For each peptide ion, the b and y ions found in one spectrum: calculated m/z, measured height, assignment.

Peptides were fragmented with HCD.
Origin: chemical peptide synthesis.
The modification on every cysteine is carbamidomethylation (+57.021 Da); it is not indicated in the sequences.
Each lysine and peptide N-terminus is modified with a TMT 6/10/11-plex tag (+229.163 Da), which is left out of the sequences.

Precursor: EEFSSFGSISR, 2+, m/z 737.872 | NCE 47
```
#1 175.119(100%) <y1>
#2 262.151(25%) <y2>
#3 359.213(82%) <b1>
#4 375.235(8%) <y3>
#5 462.267(7%) <y4>
#6 488.255(82%) <b2>
#7 519.289(10%) <y5>
#8 635.324(33%) <b3>
#9 666.357(7%) <y6>
#10 722.356(33%) <b4>
#11 753.389(4%) <y7>
#12 809.388(33%) <b5>
#13 840.421(6%) <y8>
#14 956.456(4%) <b6>
#15 987.489(5%) <y9>
#16 1013.478(9%) <b7>
#17 1116.532(2%) <y10>
```

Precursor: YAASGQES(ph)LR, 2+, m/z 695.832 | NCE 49
```
#1 175.119(100%) <y1>
#2 288.203(26%) <y2>
#3 393.234(66%) <b1>
#4 464.271(67%) <b2>
#5 535.308(45%) <b3>
#6 622.340(26%) <b4>
#7 679.361(19%) <b5>
#8 807.420(9%) <b6>
```

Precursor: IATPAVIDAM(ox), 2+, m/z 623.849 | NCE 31
```
#1 166.053(100%) <y1>
#2 237.090(57%) <y2>
#3 343.254(11%) <b1>
#4 352.117(24%) <y3>
#5 414.291(13%) <b2>
#6 465.201(9%) <y4>
#7 515.339(50%) <b3>
#8 683.429(86%) <b5>
#9 782.497(86%) <b6>
#10 895.581(27%) <b7>
#11 1010.608(28%) <b8>
#12 1081.646(8%) <b9>
```

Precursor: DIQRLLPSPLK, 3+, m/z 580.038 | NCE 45
```
#1 293.710(21%) <y3^2+>
#2 345.197(65%) <b1>
#3 371.724(79%) <b4^2+>
#4 376.276(100%) <y1>
#5 428.266(21%) <b5^2+>
#6 458.281(62%) <b2>
#7 484.808(16%) <b6^2+>
#8 489.360(31%) <y2>
#9 533.335(7%) <b7^2+>
#10 576.851(14%) <b8^2+>
#11 586.340(17%) <b3>
#12 586.413(99%) <y3>
#13 625.377(6%) <b9^2+>
#14 673.445(41%) <y4>
#15 681.919(4%) <b10^2+>
#16 697.458(33%) <y10^2+>
#17 742.441(11%) <b4>
#18 770.497(77%) <y5>
#19 855.525(5%) <b5>
#20 883.581(6%) <y6>
#21 968.609(4%) <b6>
#22 996.665(6%) <y7>
```

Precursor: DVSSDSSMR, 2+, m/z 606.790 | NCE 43
```
#1 175.119(75%) <y1>
#2 306.159(9%) <y2>
#3 345.197(74%) <b1>
#4 393.191(8%) <y3>
#5 444.266(24%) <b2>
#6 480.223(100%) <y4>
#7 531.298(20%) <b3>
#8 595.250(4%) <y5>
#9 618.330(14%) <b4>
#10 682.282(4%) <y6>
#11 733.357(64%) <b5>
#12 769.315(10%) <y7>
#13 820.389(19%) <b6>
#14 868.383(34%) <y8>
#15 907.421(12%) <b7>
#16 1038.461(9%) <b8>
```